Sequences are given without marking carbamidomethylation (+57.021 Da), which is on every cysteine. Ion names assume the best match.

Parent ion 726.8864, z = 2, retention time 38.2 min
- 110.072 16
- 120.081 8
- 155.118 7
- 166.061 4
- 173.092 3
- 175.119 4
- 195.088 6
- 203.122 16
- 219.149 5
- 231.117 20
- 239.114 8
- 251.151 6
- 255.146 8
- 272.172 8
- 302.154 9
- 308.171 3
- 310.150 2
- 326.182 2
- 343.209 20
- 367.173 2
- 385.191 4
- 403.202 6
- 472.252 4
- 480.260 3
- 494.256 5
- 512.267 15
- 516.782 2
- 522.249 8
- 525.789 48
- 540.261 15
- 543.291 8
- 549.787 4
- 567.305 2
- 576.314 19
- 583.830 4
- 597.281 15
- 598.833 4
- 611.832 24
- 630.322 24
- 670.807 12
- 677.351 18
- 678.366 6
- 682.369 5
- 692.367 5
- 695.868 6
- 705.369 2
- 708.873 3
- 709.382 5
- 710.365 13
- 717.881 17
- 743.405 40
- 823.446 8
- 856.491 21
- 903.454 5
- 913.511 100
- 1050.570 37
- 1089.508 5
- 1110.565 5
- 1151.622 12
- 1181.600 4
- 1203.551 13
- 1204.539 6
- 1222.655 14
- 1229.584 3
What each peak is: y1+ (175.12) | y2+ (272.17) | y3+ (343.21) | y4+ (472.25) | y5+ (543.29) | y6+ (630.32) | y7+ (743.41) | y8+ (856.49) | y9+ (913.51) | y10+ (1050.57) | y10++ (525.79) | y11+ (1151.62) | y11++ (576.31) | y12+ (1222.66) | y12++ (611.83) | y13++ (677.35) | b2+ (231.12) | b3+ (302.15) | b4+ (403.20) | b5+ (540.26) | b6+ (597.28) | b7+ (710.37) | b8+ (823.45) | b11+ (1110.57) | b12+ (1181.60) | y2-NH3+ (255.15) | y3-NH3+ (326.18) | y10-H2O++ (516.78) | y11-H2O++ (567.31) | b4-H2O+ (385.19) | b5-H2O+ (522.25) | a2+ (203.12) | a5+ (512.27) | a7+ (682.37) | prec-H2O++ (717.88) | internal-AT (173.09) | internal-HG (195.09) | internal-TH (239.11) | internal-HGI (308.17) | internal-ATH (310.15) | internal-ATHG (367.17) | H immonium (110.07)
Sequence: VMATHGILSAEAPR 0.99
PTMs: none; Formula: C62H105N19O19S; Monoisotopic mass: 1451.7555 Da; Mass error: +1.9 ppm; Share of listed intensity explained: 84%; From protein: Phosphoribosyl pyrophosphate synthase-associated protein 1 (PRPSAP1, Q14558); Location: 282-295; Organism: Homo sapiens; Measured neutral mass: 1451.758 Da

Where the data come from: This sample is of Homo sapiens origin. Fragmentation = HCD.